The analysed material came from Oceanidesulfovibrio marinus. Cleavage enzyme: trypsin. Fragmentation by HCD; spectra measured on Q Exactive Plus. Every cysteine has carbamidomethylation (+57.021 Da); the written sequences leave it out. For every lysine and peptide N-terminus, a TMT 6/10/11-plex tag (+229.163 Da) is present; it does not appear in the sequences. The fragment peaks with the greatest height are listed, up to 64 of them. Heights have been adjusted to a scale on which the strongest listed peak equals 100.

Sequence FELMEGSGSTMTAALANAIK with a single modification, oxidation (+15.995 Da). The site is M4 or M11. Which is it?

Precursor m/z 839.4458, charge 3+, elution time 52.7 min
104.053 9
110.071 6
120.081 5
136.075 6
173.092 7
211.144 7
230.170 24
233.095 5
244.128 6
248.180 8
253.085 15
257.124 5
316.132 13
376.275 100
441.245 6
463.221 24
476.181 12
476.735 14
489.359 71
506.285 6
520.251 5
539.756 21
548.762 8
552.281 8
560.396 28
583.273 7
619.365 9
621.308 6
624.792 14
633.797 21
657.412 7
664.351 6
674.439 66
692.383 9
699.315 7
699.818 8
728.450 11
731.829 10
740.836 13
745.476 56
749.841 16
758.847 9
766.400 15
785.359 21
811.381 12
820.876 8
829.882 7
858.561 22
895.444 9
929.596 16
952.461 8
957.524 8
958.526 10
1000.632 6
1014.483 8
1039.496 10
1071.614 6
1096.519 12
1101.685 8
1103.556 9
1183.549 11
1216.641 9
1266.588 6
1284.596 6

b4 at 766.400, b8 at 1096.519 and b9 at 1183.549 can be matched with the modification on M4, but not with it on M11. It sits on M4: FELM[Oxidation]EGSGSTMTAALANAIK.

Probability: 99%
What each peak is: y1 376.28 | y2 489.36 | y3 560.40 | y4 674.44 | y5 745.48 | y6 858.56 | y7 929.60 | y8 1000.63 | y9 1101.69 | b2 506.29 | b3 619.37 | b4 766.40 | b5 895.44 | b6 952.46 | b7 1039.50 | b8 1096.52 | b9 1183.55 | b10 1284.60 | y4-NH3 657.41 | y5-NH3 728.45 | b10-H2O 1266.59 | internal-TA 173.09 | internal-TM 233.10 | internal-TAA 244.13 | internal-ANA 257.12 | imm(M) 104.05 | imm(F) 120.08 | intact tag 230.17